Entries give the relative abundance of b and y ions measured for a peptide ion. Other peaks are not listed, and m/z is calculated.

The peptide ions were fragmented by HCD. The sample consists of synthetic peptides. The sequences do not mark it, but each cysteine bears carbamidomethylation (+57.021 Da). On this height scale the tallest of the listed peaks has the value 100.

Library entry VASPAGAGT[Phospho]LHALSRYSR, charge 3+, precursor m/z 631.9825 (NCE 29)
171.113 72 b2
175.119 7 y1
258.145 39 b3
426.738 4 y7^2+
495.267 13 y8^2+
551.809 26 y9^2+
668.347 2 y5
670.827 17 y11^2+
706.346 17 y12^2+
734.856 100 y13^2+
735.367 85 b15^2+
818.901 100 y15^2+
852.469 2 y7
862.417 50 y16^2+
897.936 24 y17^2+
1102.612 2 y9

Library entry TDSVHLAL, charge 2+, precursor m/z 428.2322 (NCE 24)
132.102 35 y1
203.139 17 y2
217.082 79 b2
270.624 1 b5^2+
304.114 5 b3
316.223 3 y3
327.166 15 b6^2+
362.685 21 b7^2+
453.282 17 y4
540.241 15 b5
552.350 9 y5
639.382 100 y6
653.325 20 b6
724.362 41 b7
754.409 41 y7

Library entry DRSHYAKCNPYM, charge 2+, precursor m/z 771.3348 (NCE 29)
313.122 10 y2
410.174 80 y3
496.226 20 b4
524.217 10 y4
566.751 30 b9^2+
615.278 40 b10^2+
659.290 20 b5
696.809 100 b11^2+
713.821 40 y11^2+
730.327 30 b6
812.343 10 y6
858.422 30 b7
1132.495 40 b9

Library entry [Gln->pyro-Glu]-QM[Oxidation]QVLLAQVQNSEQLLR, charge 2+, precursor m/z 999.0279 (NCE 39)
175.119 22 y1
259.075 26 b2
288.203 7 y2
387.133 100 b3
401.287 5 y3
486.202 70 b4
529.346 8 y4
599.286 16 b5
658.388 3 y5
712.370 4 b6
745.420 6 y6
859.463 7 y7
987.522 12 y8
1086.590 14 y9
1214.649 19 y10
1285.686 27 y11
1398.770 15 y12
1511.854 8 y13